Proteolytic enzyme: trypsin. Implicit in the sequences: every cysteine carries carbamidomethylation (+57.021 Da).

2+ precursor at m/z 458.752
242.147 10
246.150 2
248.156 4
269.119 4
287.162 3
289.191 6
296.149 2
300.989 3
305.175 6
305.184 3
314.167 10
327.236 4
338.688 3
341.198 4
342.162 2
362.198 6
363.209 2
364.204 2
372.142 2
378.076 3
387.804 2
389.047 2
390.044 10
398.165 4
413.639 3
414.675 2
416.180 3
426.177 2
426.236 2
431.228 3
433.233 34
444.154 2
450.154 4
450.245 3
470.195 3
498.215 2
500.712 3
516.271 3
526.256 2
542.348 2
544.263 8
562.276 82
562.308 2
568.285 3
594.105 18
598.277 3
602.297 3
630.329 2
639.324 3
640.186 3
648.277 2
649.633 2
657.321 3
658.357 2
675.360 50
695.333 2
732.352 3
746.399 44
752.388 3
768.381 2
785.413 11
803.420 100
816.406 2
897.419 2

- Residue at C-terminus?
  Lysine [K].

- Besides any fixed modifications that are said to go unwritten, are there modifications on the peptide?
  None.

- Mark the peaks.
  b3 (242.147), y2 (248.156), y3 (305.184), internal-ALE (314.167), y4 (362.198), y5 (433.233), precursor-NH3++ (450.245), y6-H2O (544.263), y6 (562.276), y7 (675.360), y8 (746.399), b9-H2O (752.388), y9-H2O (785.413), y9 (803.420)

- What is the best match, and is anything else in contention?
  1. IGALEAGGTK (99%)